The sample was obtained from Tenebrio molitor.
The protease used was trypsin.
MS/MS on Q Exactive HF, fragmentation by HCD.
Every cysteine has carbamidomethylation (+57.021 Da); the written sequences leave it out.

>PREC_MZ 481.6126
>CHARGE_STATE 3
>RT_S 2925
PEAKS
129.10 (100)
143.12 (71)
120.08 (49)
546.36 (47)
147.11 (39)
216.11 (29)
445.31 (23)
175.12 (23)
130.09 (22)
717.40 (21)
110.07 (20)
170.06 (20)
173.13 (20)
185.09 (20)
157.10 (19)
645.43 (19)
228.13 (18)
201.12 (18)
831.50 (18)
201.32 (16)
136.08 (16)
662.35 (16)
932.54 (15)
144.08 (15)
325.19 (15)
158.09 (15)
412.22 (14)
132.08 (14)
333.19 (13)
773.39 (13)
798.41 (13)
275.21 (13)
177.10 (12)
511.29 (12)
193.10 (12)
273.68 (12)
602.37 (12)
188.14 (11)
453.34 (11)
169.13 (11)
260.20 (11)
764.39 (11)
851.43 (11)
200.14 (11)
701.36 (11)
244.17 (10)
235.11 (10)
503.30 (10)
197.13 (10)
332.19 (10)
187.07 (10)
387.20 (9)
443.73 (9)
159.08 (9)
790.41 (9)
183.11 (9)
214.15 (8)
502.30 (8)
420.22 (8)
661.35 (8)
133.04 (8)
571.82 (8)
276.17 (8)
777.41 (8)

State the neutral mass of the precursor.
1441.816 Da = 3 × (m/z − 1.00728).

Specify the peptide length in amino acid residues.
Number of residues: 14.

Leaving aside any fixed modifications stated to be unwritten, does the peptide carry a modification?
No modifications to list.

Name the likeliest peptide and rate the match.
SPVQVTGEVTGLKK (confident, 99%)

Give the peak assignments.
147.11,y1 +K
275.21,y2 +K
445.31,y4 +GL
546.36,y5 +T
273.68,y5^2+
645.43,y6 +V
831.50,y8 +GE
932.54,y9 +T
185.09,b2 +SP
412.22,b4 +VQ
511.29,b5 +V
798.41,b8 +TGE
129.10,y1-H2O
130.09,y1-NH3
571.82,y11-NH3^2+
157.10,a2
325.19,internal PVQ